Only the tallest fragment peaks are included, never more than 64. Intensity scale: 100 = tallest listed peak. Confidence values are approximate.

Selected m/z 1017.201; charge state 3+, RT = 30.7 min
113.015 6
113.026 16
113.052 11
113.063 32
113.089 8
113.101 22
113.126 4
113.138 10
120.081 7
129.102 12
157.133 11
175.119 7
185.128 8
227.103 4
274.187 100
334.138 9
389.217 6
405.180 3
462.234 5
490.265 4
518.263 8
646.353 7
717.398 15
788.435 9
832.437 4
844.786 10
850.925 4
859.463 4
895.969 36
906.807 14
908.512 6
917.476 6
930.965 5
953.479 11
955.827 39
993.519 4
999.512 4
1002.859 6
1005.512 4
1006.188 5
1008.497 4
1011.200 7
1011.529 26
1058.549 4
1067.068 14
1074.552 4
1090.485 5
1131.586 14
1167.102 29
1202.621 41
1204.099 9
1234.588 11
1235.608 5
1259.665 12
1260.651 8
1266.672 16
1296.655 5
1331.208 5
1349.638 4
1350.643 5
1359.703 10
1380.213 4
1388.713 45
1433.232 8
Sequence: AIFGEKAAEVKDTSLRVPSGCTGIVMDVR
Confidence: 0.99
Modified residues: none; Formula: C131H221N37O42S2; Calculated mass: 3048.5736 Da; Intensity explained: 72%; Bonds covered: 15 of 28; Source protein: DNA-directed RNA polymerase subunit beta (rpoB, B2UQY2); Protein positions: 852-880; Organism: Akkermansia muciniphila; Precursor neutral mass: 3048.581 Da
Ions assigned: {"120.081": "immonium F", "157.133": "a2", "175.119": "y1", "185.128": "b2", "274.187": "y2", "334.138": "int. FGE", "389.217": "b4", "462.234": "int. FGEK", "490.265": "a5", "518.263": "b5", "646.353": "b6", "717.398": "b7", "788.435": "b8", "895.969": "y17++", "906.807": "y26+++", "908.512": "b17++", "917.476": "b9", "953.479": "y18++", "955.827": "y27+++", "993.519": "y28+++", "999.512": "b10-NH3", "1011.200": "precursor-H2O+++", "1011.529": "precursor-NH3+++", "1058.549": "y20-NH3++", "1067.068": "y20++", "1131.586": "y21++", "1167.102": "y22++", "1202.621": "y23++", "1234.588": "y12", "1259.665": "b12", "1266.672": "y24++", "1331.208": "b26++", "1359.703": "y26++", "1380.213": "b27-NH3++", "1388.713": "b27++", "1433.232": "y27++"}

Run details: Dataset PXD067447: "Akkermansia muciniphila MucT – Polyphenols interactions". This sample is of Akkermansia muciniphila ATCC BAA-835 origin. The sample: strain: MucT (ATCC BAA-835); material: cells; medium: basal medium; treatment: vehicle control; time: 12 h. Digest: trypsin. Fragmentation was carried out by HCD, with Orbitrap Exploris 480 as the instrument.